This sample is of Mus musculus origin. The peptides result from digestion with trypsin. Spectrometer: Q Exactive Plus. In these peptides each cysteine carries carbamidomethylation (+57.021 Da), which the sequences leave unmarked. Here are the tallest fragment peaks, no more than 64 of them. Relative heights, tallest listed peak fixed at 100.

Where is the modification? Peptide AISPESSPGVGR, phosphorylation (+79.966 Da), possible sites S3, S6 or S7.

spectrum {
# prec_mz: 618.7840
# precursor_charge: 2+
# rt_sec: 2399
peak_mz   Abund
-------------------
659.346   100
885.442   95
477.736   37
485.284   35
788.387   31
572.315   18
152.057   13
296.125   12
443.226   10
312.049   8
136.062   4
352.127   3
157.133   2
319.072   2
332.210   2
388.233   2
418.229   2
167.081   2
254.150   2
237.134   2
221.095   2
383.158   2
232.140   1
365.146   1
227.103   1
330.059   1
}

Ion(s) y7 at 659.346, y8 at 788.387 and y9 at 885.442: match for S3, no match for S6. A fit to y7 at 659.346, y8 at 788.387 and y9 at 885.442 is obtained with S3 and not with S7. Result: site S3, AIS[+79.9663]PESSPGVGR.

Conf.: confident
Identified fragments: 157.133 a2, 227.103 internal PE, 232.140 y2, 254.150 b3-H3PO4, 352.127 b3, 388.233 y4, 443.226 y9++, 477.736 y10-H3PO4++, 485.284 y5, 572.315 y6, 659.346 y7, 788.387 y8, 885.442 y9